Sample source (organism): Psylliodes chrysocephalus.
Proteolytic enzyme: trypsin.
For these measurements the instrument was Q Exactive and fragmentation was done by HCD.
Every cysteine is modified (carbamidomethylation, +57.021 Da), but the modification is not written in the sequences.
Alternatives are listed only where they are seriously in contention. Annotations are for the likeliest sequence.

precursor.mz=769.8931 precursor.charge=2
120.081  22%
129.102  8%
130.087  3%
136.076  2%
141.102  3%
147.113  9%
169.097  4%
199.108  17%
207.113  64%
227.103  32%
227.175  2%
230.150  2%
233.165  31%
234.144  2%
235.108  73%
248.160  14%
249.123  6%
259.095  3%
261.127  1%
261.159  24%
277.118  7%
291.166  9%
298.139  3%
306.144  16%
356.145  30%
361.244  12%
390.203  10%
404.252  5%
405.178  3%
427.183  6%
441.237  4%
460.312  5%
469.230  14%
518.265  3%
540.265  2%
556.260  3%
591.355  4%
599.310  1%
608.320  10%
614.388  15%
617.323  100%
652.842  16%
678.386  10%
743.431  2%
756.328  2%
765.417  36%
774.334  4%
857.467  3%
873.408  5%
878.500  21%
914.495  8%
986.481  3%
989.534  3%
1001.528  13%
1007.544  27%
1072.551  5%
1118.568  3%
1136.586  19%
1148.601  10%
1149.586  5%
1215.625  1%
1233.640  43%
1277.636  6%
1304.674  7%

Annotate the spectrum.
120.081 -> imm. F, 129.102 -> y1-H2O, 130.087 -> y1-NH3, 141.102 -> AP-CO internal, 147.113 -> y1, 169.097 -> AP internal, 199.108 -> PE-CO internal, 207.113 -> a2, 227.103 -> PE internal, 230.150 -> y2-H2O, 235.108 -> b2, 248.160 -> y2, 298.139 -> APE internal, 306.144 -> b3, 356.145 -> PEE internal, 361.244 -> y3, 405.178 -> SSMV internal, 427.183 -> APEE internal, 460.312 -> y4, 469.230 -> PEEI internal, 556.260 -> PEEIS internal, 591.355 -> y5, 608.320 -> y11-H2O++, 617.323 -> y11++, 652.842 -> y12++, 678.386 -> y6, 765.417 -> y7, 878.500 -> y8, 989.534 -> y9-H2O, 1007.544 -> y9, 1118.568 -> y10-H2O, 1136.586 -> y10, 1215.625 -> y11-H2O, 1233.640 -> y11, 1304.674 -> y12

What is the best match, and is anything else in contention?
SFAPEEISSMVLTK (very high, 99%)